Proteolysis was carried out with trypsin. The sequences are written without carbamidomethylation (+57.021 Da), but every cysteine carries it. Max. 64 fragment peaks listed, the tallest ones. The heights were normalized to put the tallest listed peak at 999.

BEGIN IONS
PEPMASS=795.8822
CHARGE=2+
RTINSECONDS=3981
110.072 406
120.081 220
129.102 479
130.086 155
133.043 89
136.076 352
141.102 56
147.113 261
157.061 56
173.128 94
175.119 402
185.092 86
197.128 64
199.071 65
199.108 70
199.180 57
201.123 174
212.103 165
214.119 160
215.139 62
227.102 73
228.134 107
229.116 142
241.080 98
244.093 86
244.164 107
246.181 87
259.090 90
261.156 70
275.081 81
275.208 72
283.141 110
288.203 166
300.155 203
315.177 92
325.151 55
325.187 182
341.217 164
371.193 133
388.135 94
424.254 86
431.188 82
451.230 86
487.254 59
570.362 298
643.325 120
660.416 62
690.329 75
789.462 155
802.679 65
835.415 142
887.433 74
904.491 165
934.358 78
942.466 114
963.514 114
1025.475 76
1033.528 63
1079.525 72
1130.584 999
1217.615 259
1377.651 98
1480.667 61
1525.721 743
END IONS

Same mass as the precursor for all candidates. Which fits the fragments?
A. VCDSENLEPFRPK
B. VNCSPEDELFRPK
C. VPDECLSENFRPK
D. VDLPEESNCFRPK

VNCSPEDELFRPK, option B.

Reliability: firm
Fragment annotation: y9 (1130.58), y1-18 (129.10), y1 (147.11), y10 (1217.62), imm(F) (120.08), y7 (904.49), b2 (214.12), y6 (789.46), y1-17 (130.09), y2 (244.16), y11 (1377.65), imm(C(cam)) (133.04), y8 (1033.53), y5 (660.42)